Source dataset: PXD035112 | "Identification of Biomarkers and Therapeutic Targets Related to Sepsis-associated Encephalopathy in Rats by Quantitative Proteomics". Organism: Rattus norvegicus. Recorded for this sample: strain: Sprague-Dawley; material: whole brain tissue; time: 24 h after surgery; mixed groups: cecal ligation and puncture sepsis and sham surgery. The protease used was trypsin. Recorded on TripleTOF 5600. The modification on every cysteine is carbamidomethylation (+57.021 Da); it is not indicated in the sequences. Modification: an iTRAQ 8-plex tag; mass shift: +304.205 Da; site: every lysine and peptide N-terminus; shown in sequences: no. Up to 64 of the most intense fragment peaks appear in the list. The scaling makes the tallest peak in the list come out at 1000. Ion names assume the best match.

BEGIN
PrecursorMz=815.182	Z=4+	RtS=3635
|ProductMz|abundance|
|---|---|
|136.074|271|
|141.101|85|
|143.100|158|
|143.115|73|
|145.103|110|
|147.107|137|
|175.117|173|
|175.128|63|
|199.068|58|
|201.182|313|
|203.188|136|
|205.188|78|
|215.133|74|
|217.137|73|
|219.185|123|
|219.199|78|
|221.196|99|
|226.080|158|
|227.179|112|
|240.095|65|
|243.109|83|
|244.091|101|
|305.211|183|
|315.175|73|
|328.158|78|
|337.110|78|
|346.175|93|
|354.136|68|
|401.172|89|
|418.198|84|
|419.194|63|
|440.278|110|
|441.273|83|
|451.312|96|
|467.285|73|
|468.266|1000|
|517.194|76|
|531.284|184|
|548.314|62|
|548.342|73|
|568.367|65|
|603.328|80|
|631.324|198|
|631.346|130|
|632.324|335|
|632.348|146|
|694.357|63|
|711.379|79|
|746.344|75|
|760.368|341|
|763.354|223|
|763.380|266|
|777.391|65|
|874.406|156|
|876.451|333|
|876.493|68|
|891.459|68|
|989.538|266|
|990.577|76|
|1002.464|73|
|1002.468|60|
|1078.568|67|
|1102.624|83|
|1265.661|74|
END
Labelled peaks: y1 at 175.117; y3 at 418.198; y4 at 531.284; y5 at 632.324; y6 at 763.380; y7 at 876.451; y8 at 989.538; y9 at 1102.624; y10 at 1265.661; b1 at 468.266; b2 at 631.346; b3 at 760.368; b4 at 874.406; b5 at 1002.468; y3-NH3 at 401.172; y6-NH3 at 746.344; a1 at 440.278; a2 at 603.328; LMT internal at 346.175; Imm-Y at 136.074; tag ion at 305.211
Best match: YYENQQSDLDKYIILMTLQDR (prob. 99%)
Molecular formula: C131[13C]14H229N35[15N]2O45S; Share of listed intensity explained: 51%; Bond coverage: 14 of 20; Observed mass: 3256.699 Da; Order taken from the database: Q6-K11, Q19-D20